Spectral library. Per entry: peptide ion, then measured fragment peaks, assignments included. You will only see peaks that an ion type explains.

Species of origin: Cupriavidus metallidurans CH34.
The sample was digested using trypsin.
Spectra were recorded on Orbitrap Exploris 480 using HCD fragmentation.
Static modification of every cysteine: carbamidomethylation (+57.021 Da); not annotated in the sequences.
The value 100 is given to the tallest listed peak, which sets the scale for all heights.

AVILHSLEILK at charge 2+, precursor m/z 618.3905
129.10 (100) y1-H2O
147.11 (86) y1
171.11 (79) b2
143.12 (78) a2
839.50 (56) y7
130.09 (53) y1-NH3
284.20 (51) b3
702.44 (40) y6
863.50 (38) b8
420.25 (36) y7++
952.57 (28) y8
467.23 (22) internal HSLE
260.20 (22) y2
476.79 (18) y8++
443.25 (14) internal SLEI
ID confidence: high

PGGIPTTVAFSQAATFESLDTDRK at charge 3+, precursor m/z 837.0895
212.10 (100) b3
297.19 (93) a4
325.19 (37) b4
1211.59 (31) y10
1282.62 (26) y11
834.43 (26) y7
1353.67 (22) y12
1110.54 (22) y9
519.29 (20) y4
303.21 (20) y2
282.14 (20) internal PTT-H2O
963.47 (20) y8
1568.76 (19) y14
794.44 (13) b9
1715.83 (13) y15
1786.87 (13) y16
723.41 (12) b8
1093.05 (12) y20++
634.31 (12) y5
300.16 (11) internal PTT
470.26 (11) internal PTTVA
747.40 (10) y6
1481.73 (9) y13
399.22 (9) internal PTTV
216.10 (7) internal SQ
617.33 (7) internal PTTVAF
606.32 (7) b7-H2O
624.33 (6) b7
941.51 (6) b10
181.10 (6) internal PT-H2O
199.11 (6) internal PT
249.12 (6) internal TF
945.46 (5) y8-H2O
191.12 (5) internal AF-CO
705.38 (5) b8-H2O
201.12 (5) internal TV
219.11 (5) internal AF
1084.52 (5) y20-NH3++
173.13 (5) internal TV-CO
391.19 (4) internal AATF
287.13 (4) internal SQA
555.77 (4) y9++
523.29 (4) b6
ID confidence: high

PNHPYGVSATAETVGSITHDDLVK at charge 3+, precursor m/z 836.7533
1084.56 (100) y10
349.16 (61) b3
827.42 (42) y7
503.74 (38) b10-H2O++
1183.63 (32) y11
1027.54 (31) y9
765.36 (27) b7
726.39 (27) y6
654.30 (26) b13-H2O++
1284.68 (26) y12
923.43 (23) b9
1095.52 (21) b11
940.50 (19) y8
302.13 (18) internal TAE
1024.49 (18) b10
1006.48 (17) b10-H2O
173.09 (16) internal AT
612.78 (16) b12++
589.32 (15) y5
318.15 (15) internal PYG
201.09 (15) internal AE
246.18 (14) y2
1413.72 (14) y13
1224.56 (14) b12
417.21 (14) internal PYGV
539.26 (13) b11-H2O++
542.78 (13) y10++
663.30 (13) b13++
512.75 (13) b10++
941.49 (12) y19-H2O++
212.10 (12) b2
1080.54 (12) y21++
1067.53 (12) y10-NH3
1066.55 (12) y10-H2O
284.12 (11) internal TAE-H2O
173.13 (11) internal TV-CO
1484.74 (11) y14
1325.61 (11) b13
1307.58 (11) b13-H2O
852.40 (10) b8
201.12 (10) internal TV
235.12 (10) internal HP
834.39 (10) b8-H2O
666.30 (10) b6
474.30 (9) y4
548.27 (9) b11++
1007.47 (9) b10-NH3
ID confidence: high

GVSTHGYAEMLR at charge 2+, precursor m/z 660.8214
839.41 (100) y7
244.13 (40) b3
175.12 (40) y1
976.47 (39) y8
226.12 (32) b3-H2O
488.74 (32) y8++
157.10 (22) b2
782.38 (21) y6
619.32 (18) y5
1164.56 (14) y10
419.25 (12) y3
548.28 (11) y4
158.09 (8) y1-NH3
482.23 (8) b5
582.78 (8) y10++
454.24 (7) a5
539.26 (6) b6
ID confidence: high